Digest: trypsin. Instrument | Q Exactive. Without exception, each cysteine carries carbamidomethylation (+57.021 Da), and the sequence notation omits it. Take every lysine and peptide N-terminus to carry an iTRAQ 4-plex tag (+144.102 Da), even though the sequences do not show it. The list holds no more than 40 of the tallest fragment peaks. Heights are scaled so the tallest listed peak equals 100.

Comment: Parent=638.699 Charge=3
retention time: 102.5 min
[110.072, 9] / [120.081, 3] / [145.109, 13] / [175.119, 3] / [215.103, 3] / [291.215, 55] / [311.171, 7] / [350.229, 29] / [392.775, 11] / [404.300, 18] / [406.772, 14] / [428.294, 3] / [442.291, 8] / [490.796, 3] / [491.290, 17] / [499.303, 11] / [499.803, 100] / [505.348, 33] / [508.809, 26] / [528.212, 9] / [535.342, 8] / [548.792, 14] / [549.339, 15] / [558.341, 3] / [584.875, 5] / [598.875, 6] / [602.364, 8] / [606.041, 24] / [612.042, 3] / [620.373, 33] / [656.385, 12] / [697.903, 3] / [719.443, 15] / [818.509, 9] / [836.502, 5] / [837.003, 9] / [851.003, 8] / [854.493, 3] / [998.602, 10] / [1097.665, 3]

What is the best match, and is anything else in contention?
RKGS(ph)LADVVDTLK [almost certain]

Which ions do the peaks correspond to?
tag ion = 145.109 | int(DV) = 215.103 | y1 = 291.215 | b4-H3PO4++ = 350.229 | y2 = 404.300 | b5-H3PO4++ = 406.772 | b6-H3PO4++ = 442.291 | b7-H3PO4++ = 499.803 | y3 = 505.348 | b7++ = 548.792 | b8-H3PO4++ = 549.339 | b9-H3PO4++ = 598.875 | y4-H2O = 602.364 | parent-H3PO4+++ = 606.041 | y4 = 620.373 | b10-H3PO4++ = 656.385 | y5 = 719.443 | y6 = 818.509 | b7-H3PO4 = 998.602 | b8-H3PO4 = 1097.665

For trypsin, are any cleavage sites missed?
Cleavage did not occur after R1 and K2; the total is 2.

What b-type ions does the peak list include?
b7.

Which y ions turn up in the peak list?
y1, y2, y3, y4, y5 and y6.